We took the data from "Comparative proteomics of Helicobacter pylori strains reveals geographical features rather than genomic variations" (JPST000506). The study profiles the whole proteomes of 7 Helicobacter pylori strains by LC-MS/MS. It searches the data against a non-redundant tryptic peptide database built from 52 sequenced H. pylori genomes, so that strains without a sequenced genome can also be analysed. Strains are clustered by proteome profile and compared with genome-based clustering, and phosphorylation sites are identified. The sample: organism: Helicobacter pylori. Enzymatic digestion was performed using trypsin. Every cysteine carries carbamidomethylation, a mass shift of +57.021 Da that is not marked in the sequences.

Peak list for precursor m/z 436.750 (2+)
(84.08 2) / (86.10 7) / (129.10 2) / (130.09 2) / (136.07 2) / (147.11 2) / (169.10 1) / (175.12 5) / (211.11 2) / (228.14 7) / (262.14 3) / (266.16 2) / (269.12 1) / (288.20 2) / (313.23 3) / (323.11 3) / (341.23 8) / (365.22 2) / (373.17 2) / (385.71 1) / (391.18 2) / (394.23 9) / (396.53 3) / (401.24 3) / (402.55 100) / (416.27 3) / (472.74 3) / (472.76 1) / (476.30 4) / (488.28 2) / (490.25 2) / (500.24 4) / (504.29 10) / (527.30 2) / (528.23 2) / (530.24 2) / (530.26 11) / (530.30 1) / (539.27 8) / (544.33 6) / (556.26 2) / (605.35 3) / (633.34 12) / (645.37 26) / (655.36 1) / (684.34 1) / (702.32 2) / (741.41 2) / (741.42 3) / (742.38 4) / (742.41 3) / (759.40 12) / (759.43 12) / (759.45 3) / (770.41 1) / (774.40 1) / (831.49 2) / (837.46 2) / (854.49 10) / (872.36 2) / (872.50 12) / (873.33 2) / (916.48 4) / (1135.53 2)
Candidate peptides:
#1 INTQQIR (0.99)
Modified residues: none | Chemical formula: C36H65N13O12 | Calculated mass: 871.4876 Da | Bond coverage: 6 of 6 | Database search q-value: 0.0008 | Protein match: Cag pathogenicity island protein (cagA, Q8KZI5) | Location: 138-144 | Organism: Helicobacter pylori | Residues whose order the peaks leave open: none
Assignments:
175.12: y1
288.20: y2
416.27: y3
544.33: y4
645.37: y5
759.40: y6
228.14: b2
527.30: y4-17
741.41: y6-18
742.38: y6-17
211.11: b2-17
872.50: precursor